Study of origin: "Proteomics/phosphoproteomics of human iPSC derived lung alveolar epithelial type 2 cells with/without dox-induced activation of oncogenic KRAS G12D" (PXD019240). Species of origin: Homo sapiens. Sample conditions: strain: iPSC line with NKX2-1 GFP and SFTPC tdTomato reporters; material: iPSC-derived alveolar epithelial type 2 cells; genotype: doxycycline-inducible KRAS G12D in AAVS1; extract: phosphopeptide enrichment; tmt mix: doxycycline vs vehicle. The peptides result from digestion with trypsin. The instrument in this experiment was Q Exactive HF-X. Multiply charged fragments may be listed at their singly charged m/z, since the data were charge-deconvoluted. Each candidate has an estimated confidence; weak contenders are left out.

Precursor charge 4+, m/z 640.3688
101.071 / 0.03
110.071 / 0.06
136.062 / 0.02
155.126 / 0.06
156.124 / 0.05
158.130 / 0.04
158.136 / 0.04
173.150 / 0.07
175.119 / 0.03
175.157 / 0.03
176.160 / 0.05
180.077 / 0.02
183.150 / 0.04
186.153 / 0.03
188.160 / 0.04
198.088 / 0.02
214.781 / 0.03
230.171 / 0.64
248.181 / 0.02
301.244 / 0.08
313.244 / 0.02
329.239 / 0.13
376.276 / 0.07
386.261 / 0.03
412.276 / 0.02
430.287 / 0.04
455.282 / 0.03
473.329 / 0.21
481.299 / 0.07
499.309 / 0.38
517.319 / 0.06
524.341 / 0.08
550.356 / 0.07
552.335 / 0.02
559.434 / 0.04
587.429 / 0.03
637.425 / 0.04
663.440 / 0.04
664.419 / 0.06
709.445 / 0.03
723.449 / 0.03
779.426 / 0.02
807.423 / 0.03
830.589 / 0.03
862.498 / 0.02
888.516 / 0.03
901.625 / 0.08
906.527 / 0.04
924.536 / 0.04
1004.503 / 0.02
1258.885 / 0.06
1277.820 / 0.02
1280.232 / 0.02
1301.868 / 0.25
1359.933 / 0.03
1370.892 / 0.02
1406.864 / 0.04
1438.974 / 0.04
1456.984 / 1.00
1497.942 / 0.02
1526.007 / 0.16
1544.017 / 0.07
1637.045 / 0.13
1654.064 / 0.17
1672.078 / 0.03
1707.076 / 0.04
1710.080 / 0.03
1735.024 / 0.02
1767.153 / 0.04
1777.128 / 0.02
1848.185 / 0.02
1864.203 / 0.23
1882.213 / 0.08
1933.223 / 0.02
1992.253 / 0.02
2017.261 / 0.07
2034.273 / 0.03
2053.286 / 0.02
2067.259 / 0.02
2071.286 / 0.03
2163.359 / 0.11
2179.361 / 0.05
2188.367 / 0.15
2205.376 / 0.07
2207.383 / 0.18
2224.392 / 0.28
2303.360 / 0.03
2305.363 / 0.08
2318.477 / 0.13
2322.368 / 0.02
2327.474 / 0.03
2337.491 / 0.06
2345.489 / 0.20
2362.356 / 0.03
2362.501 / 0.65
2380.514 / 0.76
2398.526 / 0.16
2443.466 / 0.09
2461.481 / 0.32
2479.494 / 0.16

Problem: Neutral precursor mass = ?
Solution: 2557.446 Da, where the mass equals 4 times (m/z − 1.00728).

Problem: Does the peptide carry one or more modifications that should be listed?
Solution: Yes, modified as follows: a TMT 6/10/11-plex tag on the N-terminus, phosphorylation on S3, phosphorylation on S7, a TMT 6/10/11-plex tag on K10, a TMT 6/10/11-plex tag on K12 and a TMT 6/10/11-plex tag on K14.

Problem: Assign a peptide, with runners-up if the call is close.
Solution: (tmt)-VTS(ph)PLQS(ph)PTK(tmt)AK(tmt)PK(tmt) (strong, 95%)

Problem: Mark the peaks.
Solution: y1+ = 376.276, y2+ = 473.329, y3+ = 830.589, y4+ = 901.625, y5+ = 1258.885, y6+ = 1359.933, y7+ = 1456.984, b1+ = 329.239, b2+ = 430.287, b5+ = 807.423, y7-H2O+ = 1438.974, y8-H3PO4+ = 1526.007, y9-H3PO4+ = 1654.064, y9-NH3+ = 1735.024, y10-H3PO4+ = 1767.153, y11-H3PO4+ = 1864.203, b2-H2O+ = 412.276, b3-H3PO4+ = 499.309, b5-H3PO4+ = 709.445, b7-H3PO4+ = 1004.503, a1+ = 301.244, a5+ = 779.426, imm(Q) = 101.071, cleaved tag = 230.171

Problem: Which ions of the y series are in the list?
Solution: y1, y2, y3, y4, y5, y6 and y7.

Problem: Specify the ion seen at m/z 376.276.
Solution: m/z: 376.276 | Ion: y1+ | Description: the last residue (K), charge 1+